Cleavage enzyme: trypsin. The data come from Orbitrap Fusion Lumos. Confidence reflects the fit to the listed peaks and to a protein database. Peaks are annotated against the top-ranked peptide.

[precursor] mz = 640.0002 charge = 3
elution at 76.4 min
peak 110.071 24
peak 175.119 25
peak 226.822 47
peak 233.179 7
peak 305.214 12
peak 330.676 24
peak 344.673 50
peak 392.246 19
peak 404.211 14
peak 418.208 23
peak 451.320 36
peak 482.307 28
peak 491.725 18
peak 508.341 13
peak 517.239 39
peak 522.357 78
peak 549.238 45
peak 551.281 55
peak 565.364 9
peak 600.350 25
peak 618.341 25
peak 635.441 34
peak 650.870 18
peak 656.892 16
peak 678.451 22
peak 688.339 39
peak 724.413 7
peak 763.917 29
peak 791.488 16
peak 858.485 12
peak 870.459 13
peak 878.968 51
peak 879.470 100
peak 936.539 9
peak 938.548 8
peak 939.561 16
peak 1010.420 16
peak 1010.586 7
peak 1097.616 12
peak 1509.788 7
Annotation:
* 451.32 = y(1) +K(tmtpro)
* 522.36 = y(2) +A
* 635.44 = y(3) +L
* 936.54 = y(5) +DW
* 551.28 = b(2) +(tmtpro)-MD
* 688.34 = b(3) +H
* 344.67 = b(3)^2+
* 418.21 = b(4)^2+ +F
* 491.73 = b(5)^2+ +M(ox)
* 549.24 = b(6)^2+ +D
* 110.07 = imm H
* 305.21 = tag ion
Suggested sequence: (tmtpro)-MDHFM(ox)DWLAK(tmtpro) (firm, 99%)
Mods: a TMTpro tag on the N-terminus, oxidation on M5 and a TMTpro tag on K10; Explained intensity: 40%; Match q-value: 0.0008; Order not fixed by the main ion series: M1-D2